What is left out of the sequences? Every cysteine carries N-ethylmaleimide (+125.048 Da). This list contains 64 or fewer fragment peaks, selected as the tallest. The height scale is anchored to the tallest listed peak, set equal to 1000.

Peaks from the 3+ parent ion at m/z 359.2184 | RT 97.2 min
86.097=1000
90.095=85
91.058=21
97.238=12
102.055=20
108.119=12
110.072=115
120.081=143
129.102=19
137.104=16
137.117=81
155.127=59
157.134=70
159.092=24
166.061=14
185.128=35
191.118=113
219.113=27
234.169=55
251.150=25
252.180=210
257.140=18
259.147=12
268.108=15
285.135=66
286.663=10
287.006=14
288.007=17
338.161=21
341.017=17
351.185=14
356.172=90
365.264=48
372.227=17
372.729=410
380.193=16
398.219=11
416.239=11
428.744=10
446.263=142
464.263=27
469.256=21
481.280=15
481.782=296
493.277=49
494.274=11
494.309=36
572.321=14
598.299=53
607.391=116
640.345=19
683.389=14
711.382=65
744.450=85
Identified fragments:
- y1 +K(+8), 155.127
- y2 +P, 252.180
- y3 +L, 365.264
- y4 +E, 494.309
- y5 +L, 607.391
- y6 +H, 744.450
- y6++, 372.729
- y7++ +F, 446.263
- y8++ +A, 481.782
- b2 +IA, 185.128
- b4 +FH, 469.256
- b6 +LE, 711.382
- y1-H2O, 137.117
- y2-H2O, 234.169
- a2, 157.134
- a6, 683.389
- int AF-CO, 191.118
- int AF, 219.113
- int HL, 251.150
- int FH-CO, 257.140
- int FH, 285.135
- int AFH, 356.172
- int HLE, 380.193
- int FHL, 398.219
- int HLEL, 493.277
- Imm-L/I, 86.097
- Imm-E, 102.055
- Imm-H, 110.072
- Imm-F, 120.081
Best match: IAFHLELPK(+8) (very high)
Mods: a heavy SILAC label on K9 | Theoretical neutral mass: 1074.6317 Da | Share of listed intensity explained: 87% | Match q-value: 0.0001 | Organism: Drosophila melanogaster | Observed mass: 1074.633 Da

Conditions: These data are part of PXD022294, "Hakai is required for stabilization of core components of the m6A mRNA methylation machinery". The specimen is from Drosophila melanogaster. Sample conditions: strain: S2R+; material: cells; silac mix: Hakai knockdown (heavy) vs lacZ control knockdown (light), forward. Protease: trypsin. Measured on Q Exactive Plus (HCD).